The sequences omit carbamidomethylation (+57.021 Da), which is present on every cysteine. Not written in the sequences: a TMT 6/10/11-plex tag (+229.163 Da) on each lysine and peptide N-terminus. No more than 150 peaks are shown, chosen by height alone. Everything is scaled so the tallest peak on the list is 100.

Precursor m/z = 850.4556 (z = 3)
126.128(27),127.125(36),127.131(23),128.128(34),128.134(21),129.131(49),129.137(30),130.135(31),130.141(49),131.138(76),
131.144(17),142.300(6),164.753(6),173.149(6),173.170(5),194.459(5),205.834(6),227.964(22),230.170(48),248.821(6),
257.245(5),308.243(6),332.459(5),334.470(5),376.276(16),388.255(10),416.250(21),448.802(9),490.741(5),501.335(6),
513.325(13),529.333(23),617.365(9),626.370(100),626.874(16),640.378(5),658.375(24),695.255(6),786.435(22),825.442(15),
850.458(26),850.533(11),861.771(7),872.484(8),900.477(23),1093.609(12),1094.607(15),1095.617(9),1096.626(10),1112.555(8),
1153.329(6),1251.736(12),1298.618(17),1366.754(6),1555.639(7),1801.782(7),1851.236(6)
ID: WLEQNPDADPEEYKK
P(correct): 0.99
Mods: only the fixed ones | Theoretical neutral mass: 2548.3418 Da | Precursor error: +1.2 ppm | Matched intensity: 81% | Bond coverage: 11 of 14 | Protein: Endoplasmic reticulum chaperone BiP (Hsc70-3, P29844) | Neutral mass: 2548.345 Da
Identified fragments: 626.370: y6^2+; 131.138: tag reporter; 129.131: tag reporter; 130.141: tag reporter; 230.170: tag ion; 127.125: tag reporter; 128.128: tag reporter; 130.135: tag reporter; 129.137: tag reporter; 126.128: tag reporter; 850.458: prec^3+; 658.375: b3; 529.333: b2; 900.477: b5; 127.131: tag reporter; 786.435: b4; 128.134: tag reporter; 416.250: b1; 1298.618: b9; 131.144: tag reporter; 376.276: y1; 626.874: y6^2+ isotope; 825.442: y10^2+; 513.325: y4^2+; 1251.736: y6; 388.255: a1; 448.802: y3^2+; 617.365: y6-H2O^2+; 1112.555: b7; 872.484: a5; 1366.754: y7; 501.335: a2

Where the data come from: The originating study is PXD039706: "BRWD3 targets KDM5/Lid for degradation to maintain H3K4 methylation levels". The sample was taken from Drosophila melanogaster. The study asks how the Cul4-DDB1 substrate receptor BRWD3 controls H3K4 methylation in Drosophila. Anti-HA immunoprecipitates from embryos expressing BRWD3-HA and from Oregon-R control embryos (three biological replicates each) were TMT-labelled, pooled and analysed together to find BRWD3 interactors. Enzyme used for proteolysis: trypsin. These are HCD spectra acquired on Orbitrap Fusion.